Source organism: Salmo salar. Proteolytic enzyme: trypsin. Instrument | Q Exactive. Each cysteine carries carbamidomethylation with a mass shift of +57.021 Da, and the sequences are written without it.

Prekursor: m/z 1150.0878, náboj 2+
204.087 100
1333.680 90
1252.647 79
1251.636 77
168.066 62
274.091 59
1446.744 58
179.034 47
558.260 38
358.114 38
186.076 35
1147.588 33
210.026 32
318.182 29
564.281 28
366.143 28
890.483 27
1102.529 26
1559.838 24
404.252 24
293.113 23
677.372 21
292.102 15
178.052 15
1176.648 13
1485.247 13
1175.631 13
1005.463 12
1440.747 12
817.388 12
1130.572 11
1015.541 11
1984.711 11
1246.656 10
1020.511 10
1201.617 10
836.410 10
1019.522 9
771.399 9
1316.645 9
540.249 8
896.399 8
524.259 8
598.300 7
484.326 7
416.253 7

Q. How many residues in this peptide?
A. The peptide is 21 residues long.

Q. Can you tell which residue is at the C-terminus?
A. Lysine (K).

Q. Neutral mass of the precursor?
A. From (m/z − 1.00728) × 2 we get 2298.161 Da.

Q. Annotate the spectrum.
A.
318.182: b(3)
404.252: y(4)
564.281: y(5)
677.372: y(6)
890.483: y(8)
1019.522: y(9)
1130.572: y(10)-NH3
1147.588: y(10)
1246.656: y(11)
1316.645: y(12)-NH3
1333.680: y(12)
1446.744: y(13)
1559.838: y(14)

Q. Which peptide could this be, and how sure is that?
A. VFAM(+15.99)SSTLISVQENVLCSAVK (confidence 99%)

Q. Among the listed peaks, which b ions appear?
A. b3.

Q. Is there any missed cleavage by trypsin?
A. There are none.

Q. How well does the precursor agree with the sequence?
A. With a calculated m/z of 1150.0873, the error comes to +0.5 ppm.

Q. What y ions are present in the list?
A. y4, y5, y6, y8, y9, y10, y11, y12, y13 and y14.